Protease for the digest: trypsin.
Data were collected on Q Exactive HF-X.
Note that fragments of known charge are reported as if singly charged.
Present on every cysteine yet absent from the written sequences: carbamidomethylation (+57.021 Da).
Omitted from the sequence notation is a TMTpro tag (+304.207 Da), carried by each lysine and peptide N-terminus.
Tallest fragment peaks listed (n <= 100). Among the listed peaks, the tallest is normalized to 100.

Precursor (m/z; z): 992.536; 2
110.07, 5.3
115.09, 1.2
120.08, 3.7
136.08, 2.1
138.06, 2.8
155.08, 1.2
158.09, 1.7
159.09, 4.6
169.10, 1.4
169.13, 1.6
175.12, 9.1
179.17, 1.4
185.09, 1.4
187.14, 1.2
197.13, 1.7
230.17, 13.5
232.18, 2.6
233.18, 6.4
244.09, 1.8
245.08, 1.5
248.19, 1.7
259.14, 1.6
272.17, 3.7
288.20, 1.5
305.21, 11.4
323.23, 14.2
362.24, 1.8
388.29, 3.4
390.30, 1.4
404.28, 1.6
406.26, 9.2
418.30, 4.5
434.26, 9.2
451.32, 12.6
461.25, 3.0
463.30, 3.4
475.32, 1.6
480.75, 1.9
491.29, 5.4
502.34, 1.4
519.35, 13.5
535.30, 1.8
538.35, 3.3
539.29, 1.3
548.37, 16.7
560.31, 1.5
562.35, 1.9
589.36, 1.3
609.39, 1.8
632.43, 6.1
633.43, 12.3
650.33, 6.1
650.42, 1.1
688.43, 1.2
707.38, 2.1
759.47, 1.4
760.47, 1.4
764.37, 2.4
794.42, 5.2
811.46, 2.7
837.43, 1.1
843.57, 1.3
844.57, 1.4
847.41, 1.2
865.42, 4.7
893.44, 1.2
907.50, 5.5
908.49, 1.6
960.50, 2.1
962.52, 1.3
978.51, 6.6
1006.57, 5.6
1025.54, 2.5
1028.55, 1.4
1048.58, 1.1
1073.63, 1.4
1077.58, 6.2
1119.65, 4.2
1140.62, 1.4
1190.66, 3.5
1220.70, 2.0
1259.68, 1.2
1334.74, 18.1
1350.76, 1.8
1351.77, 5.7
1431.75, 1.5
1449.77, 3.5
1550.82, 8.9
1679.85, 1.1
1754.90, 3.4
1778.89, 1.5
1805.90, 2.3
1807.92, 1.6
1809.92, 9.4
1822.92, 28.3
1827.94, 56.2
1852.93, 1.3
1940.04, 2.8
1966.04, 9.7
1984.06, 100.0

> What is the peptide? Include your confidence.
ETDNTLVLSFVGQTR (99%)

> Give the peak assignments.
y1 (175.12) | y4 (461.25) | y5 (560.31) | y6 (707.38) | y7 (794.42) | y8 (907.50) | y9 (1006.57) | y10 (1119.65) | y11 (1220.70) | y12 (1334.74) | y13 (1449.77) | y14 (1550.82) | b1 (434.26) | b2 (535.30) | b3 (650.33) | b4 (764.37) | b5 (865.42) | b6 (978.51) | b7 (1077.58) | b8 (1190.66) | y1-NH3 (158.09) | y2-NH3 (259.14) | y13-H2O (1431.75) | b5-H2O (847.41) | b6-H2O (960.50) | b9-H2O (1259.68) | a1 (406.26) | a5 (837.43) | precursor (1984.06) | F immonium (120.08) | cleaved tag (305.21)

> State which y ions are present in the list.
y1, y4, y5, y6, y7, y8, y9, y10, y11, y12, y13 and y14.

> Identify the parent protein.
DNA damage-binding protein 1 (DDB1, A0A9F2RAW5), residues 420 to 434.

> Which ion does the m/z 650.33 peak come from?
The ion b3 accounts for m/z 650.33: the first 3 residues (ETD), charge 1+.